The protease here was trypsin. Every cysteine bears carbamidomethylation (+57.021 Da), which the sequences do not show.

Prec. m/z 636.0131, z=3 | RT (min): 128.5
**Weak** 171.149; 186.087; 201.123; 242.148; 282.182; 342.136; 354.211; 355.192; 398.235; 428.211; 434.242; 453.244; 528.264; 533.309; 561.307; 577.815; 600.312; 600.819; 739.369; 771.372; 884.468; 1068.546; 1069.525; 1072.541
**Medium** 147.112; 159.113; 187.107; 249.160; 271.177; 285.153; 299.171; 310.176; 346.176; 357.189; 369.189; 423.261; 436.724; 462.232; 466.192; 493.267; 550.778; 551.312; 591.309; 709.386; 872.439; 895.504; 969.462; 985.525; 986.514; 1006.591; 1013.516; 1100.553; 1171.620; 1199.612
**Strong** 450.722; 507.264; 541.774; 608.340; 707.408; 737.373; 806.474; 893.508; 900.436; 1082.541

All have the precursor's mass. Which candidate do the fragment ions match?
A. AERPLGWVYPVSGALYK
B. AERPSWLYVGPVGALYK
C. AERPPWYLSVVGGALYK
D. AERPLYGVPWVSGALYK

Answer C: AERPPWYLSVVGGALYK. In terms of matched b and y ions, the counts are 6 for A, 5 for B, 21 for C and 5 for D.

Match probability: 99%
Fragment annotation: [(147.112, "y1"), (310.176, "y2"), (423.261, "y3"), (551.312, "y5"), (608.340, "y6"), (707.408, "y7"), (354.211, "y7^2"), (806.474, "y8"), (893.508, "y9"), (1006.591, "y10"), (357.189, "b3"), (737.373, "b6"), (369.189, "b6^2"), (900.436, "b7"), (450.722, "b7^2"), (1013.516, "b8"), (507.264, "b8^2"), (1100.553, "b9"), (550.778, "b9^2"), (1199.612, "b10"), (600.312, "b10^2"), (591.309, "y6-NH3"), (1082.541, "b9-H2O"), (541.774, "b9-H2O^2"), (872.439, "a7"), (985.525, "a8"), (1171.620, "a10"), (159.113, "int. SV-CO"), (186.087, "int. GGA"), (187.107, "int. SV"), (201.123, "int. LS"), (242.148, "int. GAL"), (285.153, "int. VGGA"), (299.171, "int. GGAL"), (600.819, "b10^2 iso1")]